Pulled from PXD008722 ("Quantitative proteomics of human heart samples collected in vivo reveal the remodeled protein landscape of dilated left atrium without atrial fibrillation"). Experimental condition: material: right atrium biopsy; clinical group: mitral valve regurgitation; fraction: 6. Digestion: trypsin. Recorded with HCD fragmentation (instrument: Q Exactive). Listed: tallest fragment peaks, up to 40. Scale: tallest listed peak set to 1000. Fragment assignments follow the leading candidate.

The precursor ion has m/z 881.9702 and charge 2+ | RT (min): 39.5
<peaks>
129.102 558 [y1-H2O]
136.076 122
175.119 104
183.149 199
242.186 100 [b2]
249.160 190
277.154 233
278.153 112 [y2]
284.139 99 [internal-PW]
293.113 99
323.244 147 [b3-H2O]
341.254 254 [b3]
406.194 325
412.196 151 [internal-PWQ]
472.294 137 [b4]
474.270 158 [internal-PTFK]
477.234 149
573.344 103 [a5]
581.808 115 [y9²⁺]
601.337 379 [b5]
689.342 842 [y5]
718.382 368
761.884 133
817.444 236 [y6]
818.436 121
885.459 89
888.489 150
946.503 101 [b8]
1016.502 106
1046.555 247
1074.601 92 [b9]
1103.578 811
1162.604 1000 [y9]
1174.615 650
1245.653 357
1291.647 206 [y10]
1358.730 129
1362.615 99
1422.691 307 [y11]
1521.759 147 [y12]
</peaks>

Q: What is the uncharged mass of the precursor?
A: By the relation M = (m/z − 1.00728) × 2, M is 1761.926 Da.

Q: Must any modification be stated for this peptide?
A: No reportable modification.

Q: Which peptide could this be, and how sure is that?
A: KLVMEPTFKPWQMK (high)

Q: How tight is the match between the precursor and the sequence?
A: Against the calculated m/z of 881.9728, the error is -2.9 ppm.

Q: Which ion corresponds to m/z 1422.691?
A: That's y11 at m/z 1422.691, in other words the last 11 residues (MEPTFKPWQMK), charge 1+.

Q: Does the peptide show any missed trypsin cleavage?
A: 1: after K1.